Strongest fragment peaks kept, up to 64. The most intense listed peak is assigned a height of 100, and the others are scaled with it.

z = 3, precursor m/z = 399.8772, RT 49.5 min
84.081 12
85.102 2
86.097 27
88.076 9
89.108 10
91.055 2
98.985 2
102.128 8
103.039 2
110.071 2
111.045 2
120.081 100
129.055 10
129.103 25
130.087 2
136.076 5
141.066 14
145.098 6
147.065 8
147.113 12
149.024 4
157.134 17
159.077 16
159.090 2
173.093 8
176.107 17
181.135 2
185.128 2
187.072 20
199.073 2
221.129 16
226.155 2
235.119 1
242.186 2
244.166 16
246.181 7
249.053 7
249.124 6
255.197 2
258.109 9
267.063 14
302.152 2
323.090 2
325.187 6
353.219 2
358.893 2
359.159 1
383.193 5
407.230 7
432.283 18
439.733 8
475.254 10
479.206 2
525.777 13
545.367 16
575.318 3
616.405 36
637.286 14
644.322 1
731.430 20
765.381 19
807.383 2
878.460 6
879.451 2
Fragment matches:
- y1 +K, 147.113
- y2 +P, 244.166
- y3 +Y, 407.230
- y5 +DD, 637.286
- y6 +K, 765.381
- y6^2, 383.193
- y7 +I, 878.460
- y7^2, 439.733
- y8^2 +A, 475.254
- y9^2 +T, 525.777
- b2 +FT, 249.124
- y1-H2O, 129.103
- y1-NH3, 130.087
- y2-H2O, 226.155
- b3-H2O, 302.152
- a2, 221.129
- TA-CO internal, 145.098
- AI-CO internal, 157.134
- TA internal, 173.093
- AI internal, 185.128
- IK internal, 242.186
- KDD internal, 359.159
- imm(K-NH3), 84.081
- imm(L/I), 86.097
- imm(F), 120.081
- imm(Y), 136.076
Possible peptides:
* FTAIKDDYPK | near certain, 99%
Modifications: none
Molecular formula: C56H84N12O17
Precursor mass error: +1.7 ppm
Bonds covered: 8 of 9
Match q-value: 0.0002
Observed mass: 1196.610 Da
Order not fixed by the main ion series: none

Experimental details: Saliva collected into 2% pilocarpine-PBS; about 2 µg protein digested in-solution with trypsin in 2 M urea, reduced with TCEP, alkylated with iodoacetamide; nanoflow LC-MS/MS on a Q Exactive; spectral counting (NSAF). Sample details: organism: Ixodes scapularis; material: saliva. The protease used was trypsin. Instrument of acquisition: Q Exactive.